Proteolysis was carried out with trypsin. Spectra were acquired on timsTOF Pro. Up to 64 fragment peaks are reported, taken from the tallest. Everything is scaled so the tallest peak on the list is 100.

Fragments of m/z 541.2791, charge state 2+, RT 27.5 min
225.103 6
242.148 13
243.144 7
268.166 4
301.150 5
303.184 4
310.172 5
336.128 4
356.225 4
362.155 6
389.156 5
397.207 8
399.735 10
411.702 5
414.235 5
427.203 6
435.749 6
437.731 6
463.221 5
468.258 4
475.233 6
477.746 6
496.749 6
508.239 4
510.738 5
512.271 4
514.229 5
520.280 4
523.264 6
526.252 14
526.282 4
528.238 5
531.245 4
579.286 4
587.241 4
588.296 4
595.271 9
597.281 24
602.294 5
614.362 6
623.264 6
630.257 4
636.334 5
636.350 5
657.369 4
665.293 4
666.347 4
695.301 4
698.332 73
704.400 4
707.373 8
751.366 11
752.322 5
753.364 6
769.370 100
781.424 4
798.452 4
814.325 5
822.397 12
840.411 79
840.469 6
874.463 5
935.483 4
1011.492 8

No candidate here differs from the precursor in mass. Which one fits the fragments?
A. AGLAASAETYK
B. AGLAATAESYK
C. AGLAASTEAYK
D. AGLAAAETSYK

Choice B (AGLAATAESYK).

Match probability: 0.99
Interpreted peaks:
  310.17 y2
  397.21 y3
  526.25 y4
  597.28 y5
  698.33 y6
  769.37 y7
  840.41 y8
  242.15 b3
  508.24 y4-H2O
  579.29 y5-H2O
  751.37 y7-H2O
  822.40 y8-H2O
  411.70 y8-H2O++
  935.48 y9-H2O
  496.75 y10-H2O++